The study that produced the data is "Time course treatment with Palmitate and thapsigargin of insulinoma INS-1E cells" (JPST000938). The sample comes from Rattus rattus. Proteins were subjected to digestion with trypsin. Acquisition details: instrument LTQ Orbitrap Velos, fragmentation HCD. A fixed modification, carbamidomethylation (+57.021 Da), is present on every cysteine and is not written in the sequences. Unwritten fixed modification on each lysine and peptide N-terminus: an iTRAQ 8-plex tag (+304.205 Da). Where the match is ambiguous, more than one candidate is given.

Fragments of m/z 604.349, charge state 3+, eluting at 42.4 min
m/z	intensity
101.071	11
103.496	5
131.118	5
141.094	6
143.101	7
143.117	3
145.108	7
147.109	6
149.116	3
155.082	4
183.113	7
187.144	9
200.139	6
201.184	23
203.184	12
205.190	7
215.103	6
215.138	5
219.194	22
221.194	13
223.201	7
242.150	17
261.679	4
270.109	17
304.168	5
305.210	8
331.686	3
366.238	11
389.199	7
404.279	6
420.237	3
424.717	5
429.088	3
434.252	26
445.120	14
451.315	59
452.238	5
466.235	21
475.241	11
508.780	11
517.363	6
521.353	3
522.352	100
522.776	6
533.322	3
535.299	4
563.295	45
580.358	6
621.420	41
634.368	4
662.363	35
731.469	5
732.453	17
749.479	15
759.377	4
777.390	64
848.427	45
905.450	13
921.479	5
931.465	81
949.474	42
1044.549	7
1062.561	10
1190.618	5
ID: EEVDATLQVAK, 99%
Modified residues: only the fixed ones
Molecular formula: C65[13C]14H135N19[15N]2O26
Protein match: Sister chromatid cohesion protein DCC1 (Dscc1, A0ABK0LJZ0)
Order not shown by the fragments: none
Labelled peaks: [(451.32, "y1+"), (522.35, "y2+"), (261.68, "y2++"), (621.42, "y3+"), (749.48, "y4+"), (434.25, "b1+"), (563.30, "b2+"), (662.36, "b3+"), (777.39, "b4+"), (848.43, "b5+"), (949.47, "b6+"), (1062.56, "b7+"), (1190.62, "b8+"), (731.47, "y4-H2O+"), (732.45, "y4-NH3+"), (759.38, "b4-H2O+"), (931.47, "b6-H2O+"), (1044.55, "b7-H2O+"), (535.30, "a2+"), (634.37, "a3+"), (921.48, "a6+"), (187.14, "internal-TL-CO"), (215.10, "internal-VD"), (215.14, "internal-TL"), (242.15, "internal-LQ"), (101.07, "immonium Q"), (305.21, "cleaved tag")]